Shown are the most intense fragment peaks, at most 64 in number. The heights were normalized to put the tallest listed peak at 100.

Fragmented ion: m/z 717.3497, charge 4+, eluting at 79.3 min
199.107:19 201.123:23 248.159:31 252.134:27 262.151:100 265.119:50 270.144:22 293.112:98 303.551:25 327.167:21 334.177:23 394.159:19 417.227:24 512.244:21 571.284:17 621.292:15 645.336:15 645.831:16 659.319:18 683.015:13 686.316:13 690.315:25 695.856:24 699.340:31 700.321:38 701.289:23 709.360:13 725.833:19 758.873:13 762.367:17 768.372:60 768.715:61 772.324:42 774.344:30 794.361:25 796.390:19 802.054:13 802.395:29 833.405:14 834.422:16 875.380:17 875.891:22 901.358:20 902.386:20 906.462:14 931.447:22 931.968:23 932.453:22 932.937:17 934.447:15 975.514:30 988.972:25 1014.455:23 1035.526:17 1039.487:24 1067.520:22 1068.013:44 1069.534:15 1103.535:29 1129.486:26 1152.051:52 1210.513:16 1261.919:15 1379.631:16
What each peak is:
- 768.372: y_20^3
- 1152.051: y_20^2
- 1068.013: y_18^2
- 772.324: y_6
- 802.395: y_21^3+i
- 1103.535: y_19^2
- 252.134: internal TPA-H2O
- 1129.486: y_9
- 794.361: y_13^2
- 988.972: y_16^2
- 690.315: y_11^2
- 1039.487: y_17^2
- 701.289: y_5
- 334.177: b_3
- 1014.455: y_8
- 270.144: internal TPA
- 875.891: y_14^2
- 932.453: y_15^2
- 327.167: internal TPAG
- 901.358: y_7
- 725.833: y_12^2
- 394.159: internal YET
- 1379.631: y_11
- 802.054: y_21^3
Rank 1: GIYETPAGTILYHAHLDIEAFTM[+31.9898]DR
Probability correct: 0.85
Monoisotopic mass: 2865.3643 Da; Precursor mass error: +1.9 ppm; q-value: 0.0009; Neutral mass: 2865.370 Da

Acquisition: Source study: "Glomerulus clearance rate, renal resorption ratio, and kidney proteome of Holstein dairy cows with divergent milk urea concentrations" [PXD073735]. The origin of the sample is Bos taurus. Sample conditions: strain: German Holstein; material: kidney cortex and medulla; medium: total mixed ration, 15% crude protein. The sample was digested using trypsin. Data acquired on Q Exactive HF.